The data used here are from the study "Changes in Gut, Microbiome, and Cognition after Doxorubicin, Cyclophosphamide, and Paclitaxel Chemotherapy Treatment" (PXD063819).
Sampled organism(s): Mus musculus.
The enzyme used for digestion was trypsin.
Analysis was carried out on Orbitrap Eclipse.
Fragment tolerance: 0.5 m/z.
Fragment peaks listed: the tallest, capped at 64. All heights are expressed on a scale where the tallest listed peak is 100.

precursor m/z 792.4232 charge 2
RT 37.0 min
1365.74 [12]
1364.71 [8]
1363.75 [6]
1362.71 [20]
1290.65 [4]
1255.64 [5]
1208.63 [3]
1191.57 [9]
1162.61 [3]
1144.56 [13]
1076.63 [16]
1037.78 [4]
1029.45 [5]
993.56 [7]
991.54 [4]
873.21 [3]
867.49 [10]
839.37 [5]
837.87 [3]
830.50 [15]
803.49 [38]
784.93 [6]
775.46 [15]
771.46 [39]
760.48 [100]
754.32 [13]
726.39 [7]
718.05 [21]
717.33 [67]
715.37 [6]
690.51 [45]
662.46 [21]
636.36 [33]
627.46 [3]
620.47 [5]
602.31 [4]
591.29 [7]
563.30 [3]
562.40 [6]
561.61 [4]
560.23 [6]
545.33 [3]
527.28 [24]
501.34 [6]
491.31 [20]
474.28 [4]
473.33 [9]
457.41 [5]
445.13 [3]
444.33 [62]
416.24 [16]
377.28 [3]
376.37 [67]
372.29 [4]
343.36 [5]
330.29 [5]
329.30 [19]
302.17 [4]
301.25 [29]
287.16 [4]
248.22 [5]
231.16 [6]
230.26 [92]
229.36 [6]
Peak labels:
a1 301.25
b1 329.30
y1 376.37
y1 iso1 377.28
a2 or y5++ 416.24
b2 444.33
b2 iso1 445.13
y2-H2O 473.33
y2 491.31
b3 591.29
y3-H2O 602.31
y3 620.47
y4 717.33
a4 726.39
b4 754.32
y5 830.50
b5 867.49
y6 993.56
b8-NH3 1191.57
b8 1208.63
y8 1255.64
Assignment: (+229.16)-VDM(+15.99)YLPEDK(+229.16) 99%
Mods: a TMT 6/10/11-plex tag on the N-terminus, oxidation on M3 and a TMT 6/10/11-plex tag on K9; Elemental formula: C65[13C]8H116N12[15N]2O22S; Monoisotopic mass: 1582.8318 Da; Intensity explained: 38%; Cleavages seen: 8 of 8; Source protein: Sucrase-isomaltase, intestinal (Sis, F8VQM5); Species: Mus musculus; Measured neutral mass: 1582.832 Da